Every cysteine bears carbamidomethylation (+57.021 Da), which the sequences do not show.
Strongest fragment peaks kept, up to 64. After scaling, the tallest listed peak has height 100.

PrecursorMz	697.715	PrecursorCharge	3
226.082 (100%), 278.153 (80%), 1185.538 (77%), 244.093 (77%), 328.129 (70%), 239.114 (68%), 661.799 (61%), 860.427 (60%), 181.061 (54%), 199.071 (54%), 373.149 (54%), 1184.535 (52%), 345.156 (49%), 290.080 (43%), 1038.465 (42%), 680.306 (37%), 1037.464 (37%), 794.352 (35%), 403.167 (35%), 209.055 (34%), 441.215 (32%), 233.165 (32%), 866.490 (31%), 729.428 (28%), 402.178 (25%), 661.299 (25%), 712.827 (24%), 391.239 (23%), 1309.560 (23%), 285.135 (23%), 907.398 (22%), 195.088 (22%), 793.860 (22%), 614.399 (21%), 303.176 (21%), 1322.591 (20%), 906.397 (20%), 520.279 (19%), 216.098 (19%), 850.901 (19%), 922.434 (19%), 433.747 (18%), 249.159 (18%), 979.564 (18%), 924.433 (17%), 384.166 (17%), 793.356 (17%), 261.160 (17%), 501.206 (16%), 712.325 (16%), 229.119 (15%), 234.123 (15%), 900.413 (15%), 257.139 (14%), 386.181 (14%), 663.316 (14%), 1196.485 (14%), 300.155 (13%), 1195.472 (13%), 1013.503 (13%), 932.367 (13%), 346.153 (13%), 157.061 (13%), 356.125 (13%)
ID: IDAVHSYGGIVLHDVINIR (probable)
Molecular formula: C94H151N27O27; Calculated monoisotopic mass: 2090.1273 Da; Explained intensity: 9%; Cleavages seen: 8 of 18; Protein match: 2-nitropropane dioxygenase (nppD, Q1LRW8); Protein positions: 121-139; Organism: Cupriavidus metallidurans; Observed mass: 2090.123 Da; Peptide ends: one end was not made by the enzyme; Order taken from the database: I1-D2, V4-G9, V15-R19
Explained peaks:
226.082 (100%) n/a, 278.153 (80%) n/a, 1185.538 (77%) n/a, 244.093 (77%) n/a, 328.129 (70%) n/a, 239.114 (68%) n/a, 661.799 (61%) n/a, 860.427 (60%) n/a, 181.061 (54%) n/a, 199.071 (54%) n/a, 373.149 (54%) n/a, 1184.535 (52%) n/a, 345.156 (49%) n/a, 290.080 (43%) n/a, 1038.465 (42%) n/a, 680.306 (37%) n/a, 1037.464 (37%) n/a, 794.352 (35%) n/a, 403.167 (35%) n/a, 209.055 (34%) n/a, 441.215 (32%) n/a, 233.165 (32%) n/a, 866.490 (31%) y7, 729.428 (28%) y6, 402.178 (25%) n/a, 661.299 (25%) n/a, 712.827 (24%) n/a, 391.239 (23%) n/a, 1309.560 (23%) n/a, 285.135 (23%) n/a, 907.398 (22%) n/a, 195.088 (22%) n/a, 793.860 (22%) n/a, 614.399 (21%) y5, 303.176 (21%) n/a, 1322.591 (20%) n/a, 906.397 (20%) n/a, 520.279 (19%) n/a, 216.098 (19%) n/a, 850.901 (19%) n/a, 922.434 (19%) n/a, 433.747 (18%) y7^2+, 249.159 (18%) n/a, 979.564 (18%) y8, 924.433 (17%) n/a, 384.166 (17%) n/a, 793.356 (17%) n/a, 261.160 (17%) n/a, 501.206 (16%) n/a, 712.325 (16%) n/a, 229.119 (15%) b2, 234.123 (15%) n/a, 900.413 (15%) b9, 257.139 (14%) n/a, 386.181 (14%) n/a, 663.316 (14%) n/a, 1196.485 (14%) n/a, 300.155 (13%) b3, 1195.472 (13%) n/a, 1013.503 (13%) b10, 932.367 (13%) n/a, 346.153 (13%) n/a, 157.061 (13%) n/a, 356.125 (13%) n/a

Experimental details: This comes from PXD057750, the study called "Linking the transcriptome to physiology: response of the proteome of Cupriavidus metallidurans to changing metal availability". The sample is from Cupriavidus metallidurans CH34. Experimental condition: medium: Tris-buffered mineral salt medium with sodium gluconate. Enzyme: trypsin. Run on Orbitrap Exploris 480, fragmented with HCD.